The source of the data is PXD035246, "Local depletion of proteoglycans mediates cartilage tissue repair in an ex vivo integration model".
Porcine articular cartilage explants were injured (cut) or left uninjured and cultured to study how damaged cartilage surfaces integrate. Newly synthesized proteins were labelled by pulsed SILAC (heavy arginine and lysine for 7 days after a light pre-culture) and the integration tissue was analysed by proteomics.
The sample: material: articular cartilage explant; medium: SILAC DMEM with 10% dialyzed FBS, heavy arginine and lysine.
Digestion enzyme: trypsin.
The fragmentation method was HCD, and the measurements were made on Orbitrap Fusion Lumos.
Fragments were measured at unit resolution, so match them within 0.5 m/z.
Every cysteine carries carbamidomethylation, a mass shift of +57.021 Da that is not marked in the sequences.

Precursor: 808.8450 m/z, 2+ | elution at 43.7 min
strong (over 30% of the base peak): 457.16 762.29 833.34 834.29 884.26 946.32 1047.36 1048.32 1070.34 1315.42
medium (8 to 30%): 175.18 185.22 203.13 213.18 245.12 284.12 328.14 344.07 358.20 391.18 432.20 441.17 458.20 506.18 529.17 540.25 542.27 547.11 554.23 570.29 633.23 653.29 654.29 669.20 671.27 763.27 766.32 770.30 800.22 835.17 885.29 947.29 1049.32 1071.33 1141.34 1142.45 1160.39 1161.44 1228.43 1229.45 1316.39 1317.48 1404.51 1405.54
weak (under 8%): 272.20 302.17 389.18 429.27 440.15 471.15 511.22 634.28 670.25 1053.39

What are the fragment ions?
{"y3 +TDR": 391.18, "y4 +D": 506.18, "y5 +Y": 669.20, "y6 +T": 770.30, "y7 +N": 884.26, "y8 +W": 1070.34, "y9 +A": 1141.34, "y10 +S": 1228.43, "y11 +S": 1315.42, "b3 +DSV": 302.17, "b4 +S": 389.18, "b6 +SA": 547.11, "y2-H2O": 272.20, "y8-NH3": 1053.39, "b3-H2O": 284.12, "b6-H2O": 529.17, "y5 isotope": 670.25, "y7 isotope": 885.29, "y8 isotope": 1071.33, "y9 isotope": 1142.45, "y10 isotope": 1229.45, "y11 isotope": 1316.39}

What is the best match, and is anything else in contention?
DSVSSAWNTYDTDR (confidence 99%)